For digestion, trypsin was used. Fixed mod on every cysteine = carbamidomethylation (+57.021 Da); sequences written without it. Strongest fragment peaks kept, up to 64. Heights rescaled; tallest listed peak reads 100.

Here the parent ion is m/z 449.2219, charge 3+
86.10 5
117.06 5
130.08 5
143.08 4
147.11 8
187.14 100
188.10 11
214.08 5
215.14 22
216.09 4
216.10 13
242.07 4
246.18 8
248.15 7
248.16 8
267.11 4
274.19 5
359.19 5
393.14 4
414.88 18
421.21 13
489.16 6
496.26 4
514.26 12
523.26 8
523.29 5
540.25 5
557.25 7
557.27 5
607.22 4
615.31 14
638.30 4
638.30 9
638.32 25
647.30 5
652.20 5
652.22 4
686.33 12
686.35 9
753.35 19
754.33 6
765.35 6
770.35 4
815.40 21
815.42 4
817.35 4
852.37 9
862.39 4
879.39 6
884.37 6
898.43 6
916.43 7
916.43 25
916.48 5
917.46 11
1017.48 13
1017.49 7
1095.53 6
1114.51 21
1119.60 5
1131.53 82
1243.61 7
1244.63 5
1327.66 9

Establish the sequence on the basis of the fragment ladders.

Neutral precursor mass: 1344.644 Da, from m/z 449.2219 at charge 3+.

y series, reading in from the C-terminus, initial value water plus a proton (19.018):
y2 248.16: +229.14 = a gap, perhaps K + T
y4 514.26: +266.10 = a gap, perhaps E + H
y5 615.31: +101.05 = T
y6 686.35: +71.04 = A
y7 815.40: +129.05 = E
y8 916.43: +101.03 = T
y9 1017.48: +101.05 = T
y10 1131.53: +114.05 = N
y11 1244.63: +113.10 = L/I
MH+ - last y ion: 101.02 = T

Putting the steps together: TLNTTEAT<266.10><229.14>. This is not a full sequence. Any L could be I.

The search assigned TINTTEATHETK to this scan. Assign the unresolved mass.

- HE: calculated 266.102, observed 266.10
- TK: calculated 229.143, observed 229.14
Peptide mass: 1344.652 Da (calculated).

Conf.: 0.99
Annotated peaks:
mz,ion
248.16,y(2) +TK
514.26,y(4) +HE
615.31,y(5) +T
686.35,y(6) +A
815.40,y(7) +E
916.43,y(8) +T
1017.48,y(9) +T
1131.53,y(10) +N
1244.63,y(11) +I
215.14,b(2) +TI
359.19,y(3)-H2O
496.26,y(4)-H2O
898.43,y(8)-H2O
1114.51,y(10)-NH3
557.25,y(10)-H2O(2+)
86.10,Imm-L/I